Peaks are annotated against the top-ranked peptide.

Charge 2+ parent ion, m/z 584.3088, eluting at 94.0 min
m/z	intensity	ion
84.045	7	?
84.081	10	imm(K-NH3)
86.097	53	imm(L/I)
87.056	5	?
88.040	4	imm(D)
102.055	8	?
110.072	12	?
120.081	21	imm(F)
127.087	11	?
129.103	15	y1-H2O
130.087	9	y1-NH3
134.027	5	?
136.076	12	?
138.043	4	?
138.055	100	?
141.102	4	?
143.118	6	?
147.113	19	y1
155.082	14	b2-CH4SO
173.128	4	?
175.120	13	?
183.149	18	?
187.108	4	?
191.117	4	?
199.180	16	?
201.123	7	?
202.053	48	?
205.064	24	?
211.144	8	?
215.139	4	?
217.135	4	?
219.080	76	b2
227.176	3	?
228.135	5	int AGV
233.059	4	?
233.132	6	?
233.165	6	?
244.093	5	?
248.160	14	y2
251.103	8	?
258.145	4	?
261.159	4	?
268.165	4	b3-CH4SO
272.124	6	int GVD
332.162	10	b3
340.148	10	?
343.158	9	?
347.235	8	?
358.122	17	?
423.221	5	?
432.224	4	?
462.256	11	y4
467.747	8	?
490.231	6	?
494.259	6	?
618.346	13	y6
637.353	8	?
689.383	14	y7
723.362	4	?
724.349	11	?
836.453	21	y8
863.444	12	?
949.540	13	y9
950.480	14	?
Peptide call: AM[Oxidation]IFAGVDVTK
Chance of being right: 99%
PTMs: oxidation on M2
Molecular formula: C52H86N12O16S
Monoisotopic mass: 1166.6005 Da
Mass error: +2.1 ppm
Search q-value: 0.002
Termini: one end was not made by the enzyme

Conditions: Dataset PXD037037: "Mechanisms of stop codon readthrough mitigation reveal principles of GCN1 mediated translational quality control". The study covers Caenorhabditis elegans and Homo sapiens. Enzyme: trypsin. Recorded with HCD fragmentation (instrument: Q Exactive HF).